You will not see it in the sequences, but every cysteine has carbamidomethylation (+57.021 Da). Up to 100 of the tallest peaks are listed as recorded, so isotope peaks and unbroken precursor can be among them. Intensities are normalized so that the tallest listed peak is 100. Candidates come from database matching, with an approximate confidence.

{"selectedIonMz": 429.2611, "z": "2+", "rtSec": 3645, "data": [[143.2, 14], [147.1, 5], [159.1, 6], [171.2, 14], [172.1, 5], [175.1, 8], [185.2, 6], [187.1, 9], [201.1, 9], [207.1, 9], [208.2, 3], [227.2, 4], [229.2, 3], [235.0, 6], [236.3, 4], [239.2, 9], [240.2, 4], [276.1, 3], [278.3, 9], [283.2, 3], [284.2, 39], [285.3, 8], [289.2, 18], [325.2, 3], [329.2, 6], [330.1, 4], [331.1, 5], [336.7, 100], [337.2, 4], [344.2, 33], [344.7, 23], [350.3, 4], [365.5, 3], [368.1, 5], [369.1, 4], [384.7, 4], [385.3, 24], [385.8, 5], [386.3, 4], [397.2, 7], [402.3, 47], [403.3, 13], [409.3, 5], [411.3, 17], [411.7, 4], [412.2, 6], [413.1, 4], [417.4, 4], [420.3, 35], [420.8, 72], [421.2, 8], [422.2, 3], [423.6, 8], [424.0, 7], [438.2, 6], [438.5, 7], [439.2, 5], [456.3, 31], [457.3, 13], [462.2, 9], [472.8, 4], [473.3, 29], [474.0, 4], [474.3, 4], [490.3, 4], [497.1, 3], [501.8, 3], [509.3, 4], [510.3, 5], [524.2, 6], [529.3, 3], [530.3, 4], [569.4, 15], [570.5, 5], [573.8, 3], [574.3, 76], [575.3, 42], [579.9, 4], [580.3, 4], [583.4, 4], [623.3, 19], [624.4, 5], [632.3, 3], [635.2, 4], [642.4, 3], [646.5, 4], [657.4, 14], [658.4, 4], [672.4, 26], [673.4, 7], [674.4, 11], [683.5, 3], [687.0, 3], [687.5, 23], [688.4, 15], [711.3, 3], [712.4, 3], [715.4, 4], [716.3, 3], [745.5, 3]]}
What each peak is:
175.1	y1
289.2	y2
402.3	y3
473.3	y4
574.3	y5
687.5	y6
344.2	y6++
171.2	b2
284.2	b3
385.3	b4
456.3	b5
569.4	b6
683.5	b7
143.2	a2
420.8	p-H2O++
403.3	y3 isotope
457.3	b5 isotope
570.5	b6 isotope
Potential peptides:
1. GLITALNR [99%]
PTMs: none; Monoisotopic mass: 856.5131 Da; Precursor error: -6.3 ppm; Bonds covered: 6 of 7; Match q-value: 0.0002; Protein: tyrosine--tRNA ligase (AB1Y20_013694, A0AB34IGG9); Neutral mass: 856.508 Da; Order taken from the database: G1-L2

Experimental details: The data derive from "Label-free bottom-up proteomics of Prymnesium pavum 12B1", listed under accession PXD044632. Sample from Prymnesium parvum. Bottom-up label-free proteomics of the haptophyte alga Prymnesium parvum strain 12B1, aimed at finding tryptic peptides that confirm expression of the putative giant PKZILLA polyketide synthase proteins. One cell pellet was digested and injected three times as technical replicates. Experimental condition: strain: 12B1; material: lyophilized cell pellet; extract: tryptic peptides (urea/SDS lysate). Digest: trypsin. Data were collected with CID fragmentation on Orbitrap Fusion. Fragment tolerance: 0.5 m/z.